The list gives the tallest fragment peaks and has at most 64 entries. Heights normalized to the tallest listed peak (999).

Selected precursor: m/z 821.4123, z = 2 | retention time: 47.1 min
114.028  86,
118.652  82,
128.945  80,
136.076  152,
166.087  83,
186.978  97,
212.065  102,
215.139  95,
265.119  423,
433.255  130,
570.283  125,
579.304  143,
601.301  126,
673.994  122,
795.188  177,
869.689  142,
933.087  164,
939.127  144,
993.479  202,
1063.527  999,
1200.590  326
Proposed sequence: RYLPYNQQHLYF 0.90
Chemical formula: C79H108N20O19; Calculated mass: 1640.8100 Da; Precursor mass error: +0.1 ppm; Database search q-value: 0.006; Species: Homo sapiens; Stretches of unproven order: R1-L3, P4-Q8, L10-Y11
Assigned peaks:
166.087 → y1 +F
579.304 → y4 +HLY
433.255 → b3 +RYL
1063.527 → b8
1200.590 → b9 +H
136.076 → imm. Y

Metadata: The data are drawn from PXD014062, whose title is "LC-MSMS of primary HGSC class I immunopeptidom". The sample originates from Homo sapiens. The sample: material: ovarian tumor tissue; clinical group: high-grade serous ovarian carcinoma; extract: MHC class I immunoprecipitated peptides (W6/32). No protease was used to prepare these peptides. Instrument of acquisition: Q Exactive HF.